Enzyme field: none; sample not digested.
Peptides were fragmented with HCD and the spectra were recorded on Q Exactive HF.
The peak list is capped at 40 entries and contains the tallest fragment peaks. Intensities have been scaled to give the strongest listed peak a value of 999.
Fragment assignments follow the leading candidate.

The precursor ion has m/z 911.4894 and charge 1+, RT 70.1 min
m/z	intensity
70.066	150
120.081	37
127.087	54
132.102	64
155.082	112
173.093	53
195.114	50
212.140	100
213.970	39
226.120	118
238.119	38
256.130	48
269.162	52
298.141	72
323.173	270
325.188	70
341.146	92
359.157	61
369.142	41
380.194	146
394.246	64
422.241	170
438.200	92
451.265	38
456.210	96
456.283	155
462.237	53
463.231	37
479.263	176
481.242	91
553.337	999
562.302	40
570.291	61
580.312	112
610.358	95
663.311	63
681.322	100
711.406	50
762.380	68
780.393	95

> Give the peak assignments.
Imm-P (70.066), internal-GP-28 (127.087), y1 (132.102), internal-GP (155.082), a2 (173.093), internal-PP (195.114), internal-PQ (226.120), internal-TGP-18 (238.119), internal-TGP (256.130), internal-PPQ (323.173), internal-PQV (325.188), b4-18 (341.146), b4 (359.157), internal-GPPQ (380.194), internal-PPQV (422.241), b5-18 (438.200), b5 (456.210), y4 (456.283), y5 (553.337), y6 (610.358), b7-18 (663.311), b7 (681.322), y7 (711.406), b8-18 (762.380), b8 (780.393)

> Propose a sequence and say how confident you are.
AETGPPQVL
Confidence: 99%

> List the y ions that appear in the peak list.
y1, y4, y5, y6 and y7.

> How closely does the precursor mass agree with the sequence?
From the calculated m/z, 911.4833, an error of +6.7 ppm follows.

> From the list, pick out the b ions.
b4, b5, b7 and b8.